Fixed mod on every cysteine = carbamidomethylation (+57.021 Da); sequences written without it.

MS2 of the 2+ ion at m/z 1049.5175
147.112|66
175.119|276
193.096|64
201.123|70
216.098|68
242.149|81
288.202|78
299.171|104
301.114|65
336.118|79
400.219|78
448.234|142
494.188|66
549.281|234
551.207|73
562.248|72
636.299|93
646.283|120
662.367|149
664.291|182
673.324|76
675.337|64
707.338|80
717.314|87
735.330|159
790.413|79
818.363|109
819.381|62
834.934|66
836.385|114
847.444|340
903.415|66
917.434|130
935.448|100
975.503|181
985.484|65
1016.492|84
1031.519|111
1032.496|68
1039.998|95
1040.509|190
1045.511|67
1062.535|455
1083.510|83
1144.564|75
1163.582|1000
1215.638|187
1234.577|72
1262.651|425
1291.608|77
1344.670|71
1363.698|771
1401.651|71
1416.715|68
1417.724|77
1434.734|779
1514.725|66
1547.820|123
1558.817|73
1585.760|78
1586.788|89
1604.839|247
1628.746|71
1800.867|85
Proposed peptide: GYDSAGLATVTSQGQLTCLR
Est. probability: 0.99
Elemental formula: C87H144N26O32S
Calculated monoisotopic mass: 2097.0161 Da
Error: +2.1 ppm
Peak assignments: y1 (175.119), a2 (193.096), int. TV (201.123), int. SQ (216.098), int. QL (242.149), y2 (288.202), int. GQL (299.171), b3 (336.118), int. GQLT (400.219), y3 (448.234), b5 (494.188), y4 (549.281), b6 (551.207), a7 (636.299), b7-H2O (646.283), y5 (662.367), b7 (664.291), a8 (707.338), b8-H2O (717.314), b8 (735.330), b9-H2O (818.363), b9 (836.385), y7 (847.444), b10-H2O (917.434), b10 (935.448), y8 (975.503), precursor-H2O++ (1040.509), y9-NH3 (1045.511), y9 (1062.535), y10 (1163.582), y11 (1262.651), y12 (1363.698), y13-H2O (1416.715), y13-H2O iso1 (1417.724), y13 (1434.734), y14 (1547.820), y15 (1604.839)

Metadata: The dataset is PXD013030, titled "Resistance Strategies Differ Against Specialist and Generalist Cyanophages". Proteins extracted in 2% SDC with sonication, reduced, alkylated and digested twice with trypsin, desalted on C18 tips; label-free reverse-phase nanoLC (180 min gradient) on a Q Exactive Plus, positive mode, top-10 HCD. The peptides result from digestion with trypsin. The technique used to fragment the peptides was HCD.